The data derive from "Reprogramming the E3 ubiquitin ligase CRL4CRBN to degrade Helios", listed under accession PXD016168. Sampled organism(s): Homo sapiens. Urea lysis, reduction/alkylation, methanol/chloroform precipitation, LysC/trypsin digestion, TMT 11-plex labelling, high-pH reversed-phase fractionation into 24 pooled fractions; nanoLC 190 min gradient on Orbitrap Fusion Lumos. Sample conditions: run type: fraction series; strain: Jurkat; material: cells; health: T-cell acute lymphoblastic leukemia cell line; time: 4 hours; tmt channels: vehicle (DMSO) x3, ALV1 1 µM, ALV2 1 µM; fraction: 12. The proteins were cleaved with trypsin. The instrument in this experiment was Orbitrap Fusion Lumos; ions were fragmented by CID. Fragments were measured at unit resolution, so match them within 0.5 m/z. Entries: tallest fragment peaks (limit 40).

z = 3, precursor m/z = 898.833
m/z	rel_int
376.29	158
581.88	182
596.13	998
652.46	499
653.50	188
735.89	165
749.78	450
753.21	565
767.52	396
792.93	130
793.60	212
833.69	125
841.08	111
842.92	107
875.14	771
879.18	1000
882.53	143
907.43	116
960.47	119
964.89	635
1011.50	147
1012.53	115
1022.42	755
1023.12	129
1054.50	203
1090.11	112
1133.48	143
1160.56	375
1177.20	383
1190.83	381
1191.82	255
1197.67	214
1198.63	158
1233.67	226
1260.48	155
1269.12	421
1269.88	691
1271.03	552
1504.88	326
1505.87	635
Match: (tmt)-LSSASTGK(tmt)PPLSVEDDFEK(tmt) - 99%
Mods: a TMT 6/10/11-plex tag on the N-terminus, a TMT 6/10/11-plex tag on K8 and a TMT 6/10/11-plex tag on K19 | Calculated mass: 2693.4732 Da | Explained intensity: 67% | Backbone bonds with an ion: 11 of 18 | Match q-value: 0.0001 | Precursor neutral mass: 2693.477 Da | Residues the ladder does not order: L1-S2, S3-A4, S5-T6, G7-K8, P9-L11, F17-E18
Peaks accounted for:
y1 376.29
y3 652.46
y4 767.52
y5 882.53
y6 1011.50
y8 1197.67
y11 1504.88
y11++ 753.21
y13++ 960.47
y15++ 1054.50
y17++ 1133.48
b8 1190.83
b8++ 596.13
b11++ 749.78
b12++ 792.93
b13++ 842.92
b14++ 907.43
b15++ 964.89
b16++ 1022.42
b18++ 1160.56
b9-H2O 1269.88
b13-H2O++ or b7 833.69
y3 iso1 653.50
y6 iso1 1012.53
b8 iso1 1191.82
y8 iso1 1198.63
b9-H2O iso1 1271.03